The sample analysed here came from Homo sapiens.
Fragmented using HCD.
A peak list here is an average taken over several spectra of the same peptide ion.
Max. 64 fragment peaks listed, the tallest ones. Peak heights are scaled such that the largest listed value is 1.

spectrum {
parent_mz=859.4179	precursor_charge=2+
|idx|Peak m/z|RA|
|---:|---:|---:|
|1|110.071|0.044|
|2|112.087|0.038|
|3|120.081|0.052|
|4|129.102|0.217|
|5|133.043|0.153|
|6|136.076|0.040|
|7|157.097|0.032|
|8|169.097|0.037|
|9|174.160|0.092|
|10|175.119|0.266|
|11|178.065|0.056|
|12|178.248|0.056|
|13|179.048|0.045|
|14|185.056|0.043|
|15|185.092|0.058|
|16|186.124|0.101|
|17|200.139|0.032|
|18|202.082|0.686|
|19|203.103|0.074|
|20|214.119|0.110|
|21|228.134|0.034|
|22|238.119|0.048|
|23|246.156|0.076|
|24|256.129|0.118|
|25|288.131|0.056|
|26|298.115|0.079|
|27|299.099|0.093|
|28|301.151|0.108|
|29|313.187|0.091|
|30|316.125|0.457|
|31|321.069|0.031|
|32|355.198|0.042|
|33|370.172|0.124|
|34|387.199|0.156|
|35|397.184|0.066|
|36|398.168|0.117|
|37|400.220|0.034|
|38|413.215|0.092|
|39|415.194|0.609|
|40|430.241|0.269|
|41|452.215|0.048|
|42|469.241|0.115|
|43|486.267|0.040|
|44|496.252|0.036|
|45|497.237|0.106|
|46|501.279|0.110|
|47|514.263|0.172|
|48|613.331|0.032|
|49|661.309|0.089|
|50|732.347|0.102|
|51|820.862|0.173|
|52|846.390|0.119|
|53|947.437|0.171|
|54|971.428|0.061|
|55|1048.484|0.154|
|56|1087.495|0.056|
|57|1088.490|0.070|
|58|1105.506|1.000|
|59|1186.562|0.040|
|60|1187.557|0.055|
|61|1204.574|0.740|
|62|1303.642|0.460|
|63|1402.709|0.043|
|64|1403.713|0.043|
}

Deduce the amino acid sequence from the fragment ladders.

The precursor at m/z 859.4179 with charge 2+ has a neutral mass of 1716.821 Da.

y ladder (C-terminus first), start = water + proton (19.018):
y1 175.119: +156.101 = R
y2 246.156: +71.037 = A
y4 430.241: +184.085 = possibly P + S (order not shown)
y5 501.279: +71.038 = A
y ion 661.309: +160.030 = possibly C + G (order not shown)
y ion 732.347: +71.038 = A
y ion 846.390: +114.043 = N
y ion 947.437: +101.047 = T
y ion 1048.484: +101.047 = T
y ion 1105.506: +57.022 = G
y ion 1204.574: +99.068 = V
y ion 1303.642: +99.068 = V
y ion 1402.709: +99.067 = V
How far from the last y ion to MH+? 315.12 = possibly E + W (order not shown)

In the b series, reading runs from the N-terminus and begins at a proton (1.007):
b2 202.082: +201.075 = possibly N + S (order not shown)
b3 316.125: +114.043 = N
b4 415.194: +99.069 = V
b5 514.263: +99.069 = V
b6 613.331: +99.068 = V

So far the sequence reads <201.075>NVVVGTTNA<160.030>A<184.085>AR, with masses in place of the unread parts.

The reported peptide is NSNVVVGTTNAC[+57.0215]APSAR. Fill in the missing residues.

- NS: calculated 201.075, observed 201.075
- C[+57.0215]: calculated 160.031, observed 160.030
- PS: calculated 184.085, observed 184.085
Peptide mass: 1716.821 Da (calculated).

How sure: 0.99
Fragment ions:
1105.506 y11
1204.574 y12
202.082 b2
415.194 b4
1303.642 y13
316.125 b3
430.241 y4
175.119 y1
129.102 int VG-CO
514.263 b5
947.437 y9
387.199 a4
1048.484 y10
133.043 immonium C(cam)
846.390 y8
256.129 int APS
398.168 b4-NH3
214.119 int NV
501.279 y5
301.151 int SNV
497.237 b5-NH3
732.347 y7
186.124 int NV-CO
299.099 b3-NH3
413.215 y4-NH3
313.187 int NVV
661.309 y6
298.115 b3-H2O
246.156 y2
203.103 int TT
1088.490 y11-H2O 13C
397.184 b4-H2O
185.092 int PS
288.131 a3
1087.495 y11-H2O
1187.557 y12-NH3
238.119 int APS-H2O
1403.713 y14 13C
185.056 b2-NH3
1402.709 y14
1186.562 y12-H2O
486.267 a5
112.087 immonium R-NH3
169.097 int AP
496.252 b5-H2O
400.220 int SNVV
157.097 int VG
613.331 b6